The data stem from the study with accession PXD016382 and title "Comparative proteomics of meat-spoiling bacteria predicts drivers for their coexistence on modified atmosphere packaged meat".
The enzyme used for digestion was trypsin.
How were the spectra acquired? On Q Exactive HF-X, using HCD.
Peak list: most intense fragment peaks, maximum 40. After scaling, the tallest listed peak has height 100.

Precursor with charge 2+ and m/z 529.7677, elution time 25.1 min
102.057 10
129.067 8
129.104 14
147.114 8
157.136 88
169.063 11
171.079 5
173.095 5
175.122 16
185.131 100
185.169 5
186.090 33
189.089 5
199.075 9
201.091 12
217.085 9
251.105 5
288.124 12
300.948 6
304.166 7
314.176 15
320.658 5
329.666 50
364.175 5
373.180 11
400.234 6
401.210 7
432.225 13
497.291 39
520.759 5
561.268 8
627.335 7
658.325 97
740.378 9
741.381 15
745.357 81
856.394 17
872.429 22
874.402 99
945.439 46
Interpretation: LAESPEQER
Reliability: 99%
PTMs: none | Monoisotopic mass: 1057.5040 Da | Error: +15.9 ppm | Share of listed intensity explained: 79% | Cleavages seen: 8 of 8 | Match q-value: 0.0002 | Organism: Carnobacterium maltaromaticum | Order not fixed by the main ion series: none
Fragment ions: 175.122 = y1; 304.166 = y2; 432.225 = y3; 561.268 = y4; 658.325 = y5; 329.666 = y5++; 745.357 = y6; 373.180 = y6++; 874.402 = y7; 945.439 = y8; 185.131 = b2; 314.176 = b3; 401.210 = b4; 320.658 = y5-H2O++; 364.175 = y6-H2O++; 856.394 = y7-H2O; 157.136 = a2; 520.759 = precursor-H2O++; 173.095 = int AE-CO; 189.089 = int ES-CO; 199.075 = int ES-H2O; 201.091 = int AE; 217.085 = int ES; 288.124 = int AES; 102.057 = imm. E